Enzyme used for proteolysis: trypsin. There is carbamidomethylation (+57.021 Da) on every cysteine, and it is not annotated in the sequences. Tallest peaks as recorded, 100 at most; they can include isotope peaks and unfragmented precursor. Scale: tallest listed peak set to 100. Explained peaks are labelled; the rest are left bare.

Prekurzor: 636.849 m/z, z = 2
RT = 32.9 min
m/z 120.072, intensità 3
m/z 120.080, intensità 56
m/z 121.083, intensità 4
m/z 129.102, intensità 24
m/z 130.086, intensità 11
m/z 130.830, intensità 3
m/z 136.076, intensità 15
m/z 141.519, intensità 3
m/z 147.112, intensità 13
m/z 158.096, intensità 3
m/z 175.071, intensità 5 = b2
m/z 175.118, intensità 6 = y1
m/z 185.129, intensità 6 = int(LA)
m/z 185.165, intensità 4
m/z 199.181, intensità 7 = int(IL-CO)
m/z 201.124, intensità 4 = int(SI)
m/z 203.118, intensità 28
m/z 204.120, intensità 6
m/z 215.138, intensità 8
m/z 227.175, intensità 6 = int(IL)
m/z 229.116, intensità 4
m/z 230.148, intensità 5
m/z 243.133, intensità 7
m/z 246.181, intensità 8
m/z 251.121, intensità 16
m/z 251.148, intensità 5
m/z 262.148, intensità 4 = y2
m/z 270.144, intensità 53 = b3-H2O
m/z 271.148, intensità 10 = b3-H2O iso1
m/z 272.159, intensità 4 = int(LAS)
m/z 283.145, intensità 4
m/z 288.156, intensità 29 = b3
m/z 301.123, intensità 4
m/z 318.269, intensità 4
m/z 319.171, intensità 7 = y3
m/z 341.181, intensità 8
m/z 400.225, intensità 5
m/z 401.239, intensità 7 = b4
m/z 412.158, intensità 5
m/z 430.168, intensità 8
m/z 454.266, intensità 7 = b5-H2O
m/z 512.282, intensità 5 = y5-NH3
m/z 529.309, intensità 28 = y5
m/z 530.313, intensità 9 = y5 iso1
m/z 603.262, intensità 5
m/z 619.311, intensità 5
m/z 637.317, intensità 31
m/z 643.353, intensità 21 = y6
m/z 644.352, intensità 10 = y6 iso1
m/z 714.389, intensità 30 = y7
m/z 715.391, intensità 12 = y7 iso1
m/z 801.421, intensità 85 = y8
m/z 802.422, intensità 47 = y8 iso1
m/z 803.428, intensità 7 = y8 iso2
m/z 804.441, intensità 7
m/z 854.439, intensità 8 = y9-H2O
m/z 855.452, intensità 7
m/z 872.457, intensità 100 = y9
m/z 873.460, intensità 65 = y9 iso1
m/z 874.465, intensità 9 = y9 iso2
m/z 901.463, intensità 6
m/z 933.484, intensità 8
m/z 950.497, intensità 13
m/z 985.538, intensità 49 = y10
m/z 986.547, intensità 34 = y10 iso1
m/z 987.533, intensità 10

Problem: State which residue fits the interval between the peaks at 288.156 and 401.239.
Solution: For a gap of 113.083, the match is leucine or isoleucine (L/I), with residue mass 113.084.

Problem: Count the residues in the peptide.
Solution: Number of residues: 13.

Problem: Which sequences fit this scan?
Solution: SSILASANPIGSR
Confidence in the match: confident
Next best: -

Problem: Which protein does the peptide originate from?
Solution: DNA replication licensing factor MCM4 (MCM4, P30665), residues 669 to 681.

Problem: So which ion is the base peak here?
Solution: Peak m/z 872.457 -> y9: the last 9 residues (ASANPIGSR), charge 1+.

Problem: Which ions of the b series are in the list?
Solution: b2, b3 and b4.

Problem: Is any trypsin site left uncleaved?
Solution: Missed cleavages: none.